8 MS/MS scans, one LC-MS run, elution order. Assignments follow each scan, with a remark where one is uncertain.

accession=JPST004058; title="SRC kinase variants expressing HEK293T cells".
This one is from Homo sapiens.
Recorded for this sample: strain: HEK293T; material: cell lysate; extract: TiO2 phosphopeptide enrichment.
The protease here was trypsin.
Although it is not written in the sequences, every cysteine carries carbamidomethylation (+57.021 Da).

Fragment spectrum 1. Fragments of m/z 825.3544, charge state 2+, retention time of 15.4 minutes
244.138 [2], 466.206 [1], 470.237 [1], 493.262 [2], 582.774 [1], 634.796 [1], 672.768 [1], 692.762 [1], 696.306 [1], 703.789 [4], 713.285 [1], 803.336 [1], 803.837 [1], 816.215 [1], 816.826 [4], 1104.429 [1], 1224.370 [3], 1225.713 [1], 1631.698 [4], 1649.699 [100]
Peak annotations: 493.262 = y5, 703.789 = y12(2+), 692.762 = b12-18(2+), 816.826 = precursor-17(2+), 1649.699 = precursor
Peptide: KDPETY[Phospho]EVDSGTTK (0.45) / KDPET[Phospho]YEVDSGTTK (0.10)
Positional isomers that this scan does not fully resolve.
Measured neutral mass: 1648.694 Da

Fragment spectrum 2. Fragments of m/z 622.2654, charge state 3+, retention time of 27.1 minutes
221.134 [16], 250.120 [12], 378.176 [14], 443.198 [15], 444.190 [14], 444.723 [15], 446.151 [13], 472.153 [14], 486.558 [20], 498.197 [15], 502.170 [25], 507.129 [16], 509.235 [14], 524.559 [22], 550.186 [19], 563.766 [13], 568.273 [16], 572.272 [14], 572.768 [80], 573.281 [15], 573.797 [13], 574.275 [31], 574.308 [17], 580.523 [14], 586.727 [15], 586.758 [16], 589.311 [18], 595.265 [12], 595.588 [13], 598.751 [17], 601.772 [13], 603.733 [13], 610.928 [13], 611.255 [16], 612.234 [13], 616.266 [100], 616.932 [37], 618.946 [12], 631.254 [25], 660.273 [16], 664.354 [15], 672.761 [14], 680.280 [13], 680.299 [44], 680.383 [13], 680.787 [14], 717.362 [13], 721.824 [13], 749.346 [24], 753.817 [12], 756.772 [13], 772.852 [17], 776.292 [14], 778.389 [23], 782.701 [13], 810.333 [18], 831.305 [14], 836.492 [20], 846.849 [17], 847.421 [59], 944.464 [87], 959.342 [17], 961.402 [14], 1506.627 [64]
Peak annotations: 509.235 = y9(2+), 680.280 = y11(2+), 1506.627 = y12, 753.817 = y12(2+), 959.342 = b7-18, 616.266 = precursor-18(3+), 680.787 = y11(2+) 13C
Peptide: QETFVY[Phospho]EM[Oxidation]ESHAIGK (0.90)
Modified residues: phosphorylation on Y6 and oxidation on M8; Chemical formula: C78H118N19O30PS; Taxon: Homo sapiens; Measured neutral mass: 1863.774 Da

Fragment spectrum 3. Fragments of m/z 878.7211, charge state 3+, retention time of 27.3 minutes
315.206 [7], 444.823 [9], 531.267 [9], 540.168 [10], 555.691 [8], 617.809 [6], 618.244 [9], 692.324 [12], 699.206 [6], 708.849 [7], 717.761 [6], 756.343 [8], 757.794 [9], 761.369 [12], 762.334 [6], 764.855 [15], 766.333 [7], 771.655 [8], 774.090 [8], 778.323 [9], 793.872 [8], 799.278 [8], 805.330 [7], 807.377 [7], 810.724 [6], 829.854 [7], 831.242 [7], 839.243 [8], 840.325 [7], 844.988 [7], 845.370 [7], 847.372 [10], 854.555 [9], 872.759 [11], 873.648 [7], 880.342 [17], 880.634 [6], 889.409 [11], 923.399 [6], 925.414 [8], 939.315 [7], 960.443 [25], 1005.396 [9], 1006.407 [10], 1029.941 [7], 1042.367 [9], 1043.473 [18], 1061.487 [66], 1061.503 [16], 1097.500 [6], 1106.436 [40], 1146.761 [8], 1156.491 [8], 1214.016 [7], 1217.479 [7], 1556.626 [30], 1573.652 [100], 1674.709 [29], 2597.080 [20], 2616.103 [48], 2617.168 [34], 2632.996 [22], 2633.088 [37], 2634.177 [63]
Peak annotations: 1005.396 = y8, 1106.436 = y9, 1573.652 = y13, 1674.709 = y14, 889.409 = b8, 960.443 = b9, 1061.487 = b10, 1217.479 = y10-17, 1556.626 = y13-17, 778.323 = y13-18(2+), 1043.473 = b10-18, 1006.407 = y8 13C
Peptide: LPNSDFSQATPNQQTY[Phospho]ANSEVDK (0.60)
Measured neutral mass: 2633.141 Da

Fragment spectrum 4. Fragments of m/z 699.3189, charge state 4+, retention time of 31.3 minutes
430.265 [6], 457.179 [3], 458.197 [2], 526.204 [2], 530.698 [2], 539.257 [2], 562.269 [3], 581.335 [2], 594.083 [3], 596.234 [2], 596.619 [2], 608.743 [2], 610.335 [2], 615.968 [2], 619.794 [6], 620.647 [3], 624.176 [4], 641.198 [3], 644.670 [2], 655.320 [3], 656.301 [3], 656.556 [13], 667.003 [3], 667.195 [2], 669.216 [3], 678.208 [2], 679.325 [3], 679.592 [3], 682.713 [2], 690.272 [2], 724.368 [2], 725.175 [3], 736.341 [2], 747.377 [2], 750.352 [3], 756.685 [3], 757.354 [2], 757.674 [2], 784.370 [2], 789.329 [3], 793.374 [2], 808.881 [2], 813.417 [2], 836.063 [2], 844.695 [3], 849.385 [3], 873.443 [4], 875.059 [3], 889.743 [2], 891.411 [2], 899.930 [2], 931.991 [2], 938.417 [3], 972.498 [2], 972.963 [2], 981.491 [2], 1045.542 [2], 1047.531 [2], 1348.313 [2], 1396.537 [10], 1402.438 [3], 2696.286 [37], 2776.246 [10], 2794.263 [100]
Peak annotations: 430.265 = y4, 724.368 = y19(3+), 656.301 = y22(4+), 457.179 = b4, 624.176 = b5, 784.370 = b14(2+), 931.991 = y17-98(2+), 526.204 = b5-98, 736.341 = b7-98, 458.197 = b8-18(2+)
Peptide: GDFHS[Phospho]PIVLGRPPNTEDRES[Phospho]PSVK (0.55)
Measured neutral mass: 2793.246 Da

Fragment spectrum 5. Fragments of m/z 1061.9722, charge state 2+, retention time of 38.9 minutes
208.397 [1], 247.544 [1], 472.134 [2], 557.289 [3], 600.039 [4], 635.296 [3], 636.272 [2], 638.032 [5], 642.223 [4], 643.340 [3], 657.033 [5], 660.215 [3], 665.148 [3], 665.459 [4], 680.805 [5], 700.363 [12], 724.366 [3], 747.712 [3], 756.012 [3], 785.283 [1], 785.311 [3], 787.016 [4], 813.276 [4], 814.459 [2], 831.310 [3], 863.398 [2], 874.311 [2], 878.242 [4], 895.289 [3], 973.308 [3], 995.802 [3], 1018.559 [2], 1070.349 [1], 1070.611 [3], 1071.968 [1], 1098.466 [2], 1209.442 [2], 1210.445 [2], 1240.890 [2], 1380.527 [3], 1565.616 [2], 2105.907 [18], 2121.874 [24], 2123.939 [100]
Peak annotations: 643.340 = y5, 700.363 = y6, 1209.442 = b10, 1210.445 = b10 13C
Peptide: YNNSTGISY[Phospho]ETLGPEELR (0.40) / YNNSTGIS[Phospho]YETLGPEELR (0.10)
Positional isomers that this scan does not fully resolve.
Measured neutral mass: 2121.930 Da

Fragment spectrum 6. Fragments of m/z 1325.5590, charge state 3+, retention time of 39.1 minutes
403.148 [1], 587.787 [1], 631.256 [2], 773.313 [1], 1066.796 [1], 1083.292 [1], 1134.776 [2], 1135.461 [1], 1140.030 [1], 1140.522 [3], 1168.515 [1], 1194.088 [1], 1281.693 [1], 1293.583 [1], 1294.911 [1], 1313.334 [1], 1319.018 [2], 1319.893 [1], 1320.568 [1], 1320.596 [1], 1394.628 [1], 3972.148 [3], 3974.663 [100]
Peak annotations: 587.787 = y10(2+), 1293.583 = y22(2+), 403.148 = b4, 631.256 = b6, 1319.893 = precursor-17(3+), 3974.663 = precursor
Peptide: DAESVECPDADSLNIPDVDEEGY[Phospho]SIKPETNQNDTK (0.30) / DAESVECPDADS[Phospho]LNIPDVDEEGYSIKPETNQNDTK (0.20) / DAESVECPDADSLNIPDVDEEGYS[Phospho]IKPETNQNDTK (0.05)
Positional isomers that this scan does not fully resolve.
Measured neutral mass: 3973.655 Da

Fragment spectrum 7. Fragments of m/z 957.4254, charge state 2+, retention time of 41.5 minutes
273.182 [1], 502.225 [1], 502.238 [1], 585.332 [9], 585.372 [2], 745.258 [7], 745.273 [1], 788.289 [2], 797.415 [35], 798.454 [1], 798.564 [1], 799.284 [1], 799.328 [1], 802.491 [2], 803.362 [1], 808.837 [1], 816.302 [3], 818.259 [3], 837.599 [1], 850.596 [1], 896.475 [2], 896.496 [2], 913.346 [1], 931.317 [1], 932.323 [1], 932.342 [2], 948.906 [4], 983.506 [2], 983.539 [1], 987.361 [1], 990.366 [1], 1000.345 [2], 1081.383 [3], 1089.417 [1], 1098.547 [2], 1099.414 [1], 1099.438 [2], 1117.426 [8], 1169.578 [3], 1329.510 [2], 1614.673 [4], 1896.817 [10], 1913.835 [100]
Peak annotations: 585.332 = y5, 797.415 = y7, 896.475 = y8, 983.506 = y9, 1098.547 = y10, 1169.578 = y11, 1614.673 = y14, 502.225 = b4, 745.258 = b5, 816.302 = b6, 931.317 = b7, 1117.426 = b9, 1329.510 = b11, 799.328 = y14-17(2+), 1000.345 = b8-18, 1099.414 = b9-18, 948.906 = precursor-17(2+), 1913.835 = precursor, 932.323 = b7 13C
Peptide: WISDY[Phospho]ADSVPDPEALR (0.99)
Modified residues: phosphorylation on Y5; Chemical formula: C82H121N20O31P; Taxon: Homo sapiens; Measured neutral mass: 1912.836 Da

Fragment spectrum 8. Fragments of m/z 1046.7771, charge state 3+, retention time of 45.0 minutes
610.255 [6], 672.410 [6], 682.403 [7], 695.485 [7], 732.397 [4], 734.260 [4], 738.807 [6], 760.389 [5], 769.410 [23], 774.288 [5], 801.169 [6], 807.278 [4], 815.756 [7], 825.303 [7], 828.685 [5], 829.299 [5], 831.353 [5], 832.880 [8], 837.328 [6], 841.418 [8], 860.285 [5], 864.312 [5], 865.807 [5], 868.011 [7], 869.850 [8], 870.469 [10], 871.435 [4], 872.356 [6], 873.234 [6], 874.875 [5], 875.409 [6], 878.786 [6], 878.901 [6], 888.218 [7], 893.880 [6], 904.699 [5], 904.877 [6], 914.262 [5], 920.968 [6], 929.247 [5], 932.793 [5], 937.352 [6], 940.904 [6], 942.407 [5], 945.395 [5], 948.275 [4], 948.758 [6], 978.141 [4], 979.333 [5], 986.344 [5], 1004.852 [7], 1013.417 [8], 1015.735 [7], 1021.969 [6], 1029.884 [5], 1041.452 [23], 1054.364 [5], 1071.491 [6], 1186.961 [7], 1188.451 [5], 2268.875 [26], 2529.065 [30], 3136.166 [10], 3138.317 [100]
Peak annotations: 769.410 = y7, 870.469 = y8, 1071.491 = y18(2+), 2529.065 = y21, 610.255 = b5, 1054.364 = b9, 1004.852 = b16(2+), 2268.875 = b18, 979.333 = b8-18, 3138.317 = precursor
Peptide: TDYMVGSY[Phospho]GPRAEEY[Phospho]EFLTPVEEAPK (0.55)
Measured neutral mass: 3137.309 Da